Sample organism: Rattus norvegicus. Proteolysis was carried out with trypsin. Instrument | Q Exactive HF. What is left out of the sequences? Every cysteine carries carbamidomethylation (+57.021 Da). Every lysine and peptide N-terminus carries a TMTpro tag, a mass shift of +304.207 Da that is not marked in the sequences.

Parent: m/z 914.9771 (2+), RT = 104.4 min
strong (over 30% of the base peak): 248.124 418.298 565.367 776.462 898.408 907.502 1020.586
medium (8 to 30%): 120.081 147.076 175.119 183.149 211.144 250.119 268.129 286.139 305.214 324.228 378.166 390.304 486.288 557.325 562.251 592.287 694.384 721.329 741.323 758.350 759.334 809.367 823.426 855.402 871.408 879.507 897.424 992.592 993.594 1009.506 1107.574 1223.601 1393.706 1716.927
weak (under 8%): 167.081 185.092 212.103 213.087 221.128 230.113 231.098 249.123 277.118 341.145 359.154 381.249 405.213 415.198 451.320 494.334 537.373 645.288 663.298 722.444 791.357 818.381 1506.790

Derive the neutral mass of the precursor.
That works out to 1827.940 Da: (m/z − 1.00728) × 2.

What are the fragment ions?
147.076 y1; 248.124 y2; 809.367 y7; 418.298 b1; 565.367 b2; 776.462 b4; 907.502 b5; 1020.586 b6; 230.113 y2-H2O; 231.098 y2-NH3; 359.154 y3-H2O; 791.357 y7-H2O; 390.304 a1; 537.373 a2; 879.507 a5; 992.592 a6; 167.081 int. PS-H2O; 183.149 int. LP-CO; 185.092 int. PS; 211.144 int. LP; 212.103 int. PN; 221.128 int. TF-CO; 249.123 int. TF; 268.129 int. PST-H2O; 277.118 int. FE; 286.139 int. PST; 378.166 int. TFE; 562.251 int. PSTFE; 663.298 int. PSTFET; 120.081 imm F; 305.214 tag ion; 993.594 a6 isotope

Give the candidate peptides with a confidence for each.
LFPNMLPSTFETQ
Chance of being right: 99%

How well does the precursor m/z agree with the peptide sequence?
Calculation gives m/z 914.9774, hence an error of -0.3 ppm.